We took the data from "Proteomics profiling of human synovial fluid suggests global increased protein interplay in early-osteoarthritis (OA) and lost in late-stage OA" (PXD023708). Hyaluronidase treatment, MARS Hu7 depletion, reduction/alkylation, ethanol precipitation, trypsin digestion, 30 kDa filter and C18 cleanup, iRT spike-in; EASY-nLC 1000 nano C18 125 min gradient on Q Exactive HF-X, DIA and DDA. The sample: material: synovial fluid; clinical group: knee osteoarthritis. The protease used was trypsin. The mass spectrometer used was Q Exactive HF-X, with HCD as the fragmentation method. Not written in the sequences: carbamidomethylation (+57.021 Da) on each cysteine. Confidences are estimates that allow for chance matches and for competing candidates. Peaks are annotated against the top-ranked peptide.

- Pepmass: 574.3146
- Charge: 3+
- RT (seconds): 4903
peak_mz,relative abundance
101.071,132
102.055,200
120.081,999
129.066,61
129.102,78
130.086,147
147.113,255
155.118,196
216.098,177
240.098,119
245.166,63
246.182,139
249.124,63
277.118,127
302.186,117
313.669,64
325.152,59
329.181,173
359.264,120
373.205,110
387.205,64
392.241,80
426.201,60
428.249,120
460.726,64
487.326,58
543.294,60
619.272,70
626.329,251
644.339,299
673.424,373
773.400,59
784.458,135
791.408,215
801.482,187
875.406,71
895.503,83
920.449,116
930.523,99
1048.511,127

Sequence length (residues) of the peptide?
15 amino acid residues.

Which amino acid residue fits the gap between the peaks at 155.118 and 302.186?
The match is phenylalanine (F): gap 147.068, residue mass 147.068.

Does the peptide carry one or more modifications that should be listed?
Yes; an acetaldehyde adduct on the N-terminus.

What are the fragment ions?
y1 at 147.113 | y2 at 246.182 | y3 at 359.264 | y4 at 487.326 | y6 at 673.424 | y7 at 801.482 | y8 at 930.523 | b1 at 155.118 | b2 at 302.186 | b5 at 543.294 | b6 at 644.339 | b7 at 791.408 | b8 at 920.449 | b8++ at 460.726 | b9 at 1048.511 | y1-H2O at 129.102 | y1-NH3 at 130.086 | y7-NH3 at 784.458 | y7-H2O++ at 392.241 | b6-H2O at 626.329 | b6-H2O++ at 313.669 | b7-H2O at 773.400 | b7-H2O++ at 387.205 | int(SQ) at 216.098 | int(TF) at 249.124 | int(FE) at 277.118 | int(SQL) at 329.181 | int(VSQL) at 428.249 | int(PSGTFE) at 619.272 | Q immonium at 101.071 | E immonium at 102.055 | F immonium at 120.081

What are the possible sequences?
(+26.02)-KFPSGTFEQVSQLVK [90%]

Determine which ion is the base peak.
Peak m/z 120.081 -> F immonium: the immonium ion of phenylalanine.

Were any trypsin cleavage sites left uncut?
Missed sites: 1, after K1.

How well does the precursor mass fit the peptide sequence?
m/z (calc) = 574.3138; error = +1.4 ppm.